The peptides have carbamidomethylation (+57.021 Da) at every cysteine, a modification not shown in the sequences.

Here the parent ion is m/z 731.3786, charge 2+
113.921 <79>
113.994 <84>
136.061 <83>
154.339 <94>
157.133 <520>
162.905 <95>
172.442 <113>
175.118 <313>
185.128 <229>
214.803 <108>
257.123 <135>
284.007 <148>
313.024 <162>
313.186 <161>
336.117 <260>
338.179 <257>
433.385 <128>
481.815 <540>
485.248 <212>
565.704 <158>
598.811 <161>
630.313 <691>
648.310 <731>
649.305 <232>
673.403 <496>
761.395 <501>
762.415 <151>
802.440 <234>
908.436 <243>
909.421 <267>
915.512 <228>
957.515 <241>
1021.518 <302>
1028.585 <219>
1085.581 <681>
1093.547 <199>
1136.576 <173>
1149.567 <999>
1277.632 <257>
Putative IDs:
1. ALQGALM[Oxidation]IYFYR - 0.99
Modifications: oxidation on M7 | Backbone bonds with an ion: 9 of 11 | Source protein: Tryptophan 2,3-dioxygenase (TDO2, P48775)
Annotated peaks:
1149.567: y9
648.310: y4
1085.581: y9-64
157.133: a2
761.395: y5
175.118: y1
1021.518: y7
338.179: y2
1277.632: y10
908.436: y6
957.515: y7-64
185.128: b2
485.248: y3
313.186: b3
257.123: int QGA

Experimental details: Taxon: Homo sapiens. The peptides come from proteins digested with trypsin. Ions fragmented via HCD.